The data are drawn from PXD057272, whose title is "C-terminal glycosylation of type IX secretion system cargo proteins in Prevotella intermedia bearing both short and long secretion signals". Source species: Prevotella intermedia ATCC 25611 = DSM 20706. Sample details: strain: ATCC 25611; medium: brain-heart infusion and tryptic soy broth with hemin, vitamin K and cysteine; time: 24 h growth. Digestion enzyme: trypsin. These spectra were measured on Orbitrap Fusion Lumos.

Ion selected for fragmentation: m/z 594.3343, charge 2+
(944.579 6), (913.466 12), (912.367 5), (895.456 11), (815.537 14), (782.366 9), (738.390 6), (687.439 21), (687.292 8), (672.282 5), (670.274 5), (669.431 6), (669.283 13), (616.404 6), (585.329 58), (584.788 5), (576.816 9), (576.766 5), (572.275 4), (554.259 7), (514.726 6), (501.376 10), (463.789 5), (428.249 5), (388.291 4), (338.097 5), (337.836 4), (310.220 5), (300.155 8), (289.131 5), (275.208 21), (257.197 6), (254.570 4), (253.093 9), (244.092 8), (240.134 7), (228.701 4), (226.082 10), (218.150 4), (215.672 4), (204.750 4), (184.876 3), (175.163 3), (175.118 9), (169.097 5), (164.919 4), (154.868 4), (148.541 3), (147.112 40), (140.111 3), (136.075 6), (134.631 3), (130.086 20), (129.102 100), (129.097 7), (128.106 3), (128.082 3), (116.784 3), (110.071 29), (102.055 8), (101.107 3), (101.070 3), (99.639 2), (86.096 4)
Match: ENEKADLLKK, probability 0.99
Formula: C51H90N14O18; Calculated mass: 1186.6558 Da; Matched intensity: 70%; Protein: Uncharacterized protein (CUB97_08005, A0A2D3M5J7); Position in protein: 507-516
Peaks accounted for: 86.096 [imm L/I]; 101.107 [imm K]; 102.055 [a1]; 129.102 [y1-H2O]; 130.086 [y1-NH3]; 147.112 [y1]; 226.082 [b2-H2O]; 244.092 [b2]; 257.197 [y2-H2O]; 275.208 [y2]; 300.155 [internal ADL]; 388.291 [y3]; 428.249 [internal KADL]; 463.789 [y8-H2O²⁺]; 501.376 [y4]; 554.259 [b5-H2O]; 572.275 [b5]; 585.329 [parent-H2O²⁺]; 616.404 [y5]; 669.283 [b6-H2O]; 669.431 [y6-H2O]; 670.274 [b6-NH3]; 687.292 [b6]; 687.439 [y6]; 782.366 [b7-H2O]; 815.537 [y7]; 895.456 [b8-H2O]; 913.466 [b8]; 944.579 [y8]